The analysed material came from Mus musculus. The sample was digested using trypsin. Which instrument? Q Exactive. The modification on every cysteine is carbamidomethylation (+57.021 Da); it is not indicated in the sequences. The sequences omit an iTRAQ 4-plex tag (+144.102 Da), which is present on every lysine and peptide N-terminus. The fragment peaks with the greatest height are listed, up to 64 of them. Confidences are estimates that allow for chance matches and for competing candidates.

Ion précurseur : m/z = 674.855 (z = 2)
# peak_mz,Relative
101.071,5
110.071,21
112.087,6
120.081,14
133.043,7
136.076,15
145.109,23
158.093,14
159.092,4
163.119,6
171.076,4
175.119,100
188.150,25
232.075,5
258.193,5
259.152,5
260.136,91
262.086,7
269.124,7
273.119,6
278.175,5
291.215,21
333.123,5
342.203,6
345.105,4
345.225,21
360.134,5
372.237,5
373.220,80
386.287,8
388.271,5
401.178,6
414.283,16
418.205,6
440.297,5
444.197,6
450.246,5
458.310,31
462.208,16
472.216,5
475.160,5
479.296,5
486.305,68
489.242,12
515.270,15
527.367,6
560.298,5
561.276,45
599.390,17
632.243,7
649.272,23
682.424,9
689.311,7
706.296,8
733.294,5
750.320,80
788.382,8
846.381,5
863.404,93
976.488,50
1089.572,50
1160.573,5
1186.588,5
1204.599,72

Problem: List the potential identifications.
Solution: {"DLLLTCAQDR": 0.99}

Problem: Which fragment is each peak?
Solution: immonium Q (101.071), immonium R-NH3 (112.087), immonium C(cam) (133.043), cleaved tag (145.109), y1-NH3 (158.093), y1 (175.119), CA internal (232.075), b1 (260.136), TC internal (262.086), y2-NH3 (273.119), TCA internal (333.123), a2 (345.225), CAQ internal (360.134), b2 (373.220), y3-NH3 (401.178), y3 (418.205), a3 (458.310), y4-NH3 (472.216), CAQD internal (475.160), b3 (486.305), y4 (489.242), b4 (599.390), y5-NH3 (632.243), y5 (649.272), b5-H2O (682.424), y6-NH3 (733.294), y6 (750.320), y7-NH3 (846.381), y7 (863.404), y8 (976.488), y9 (1089.572)

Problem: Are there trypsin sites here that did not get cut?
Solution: None.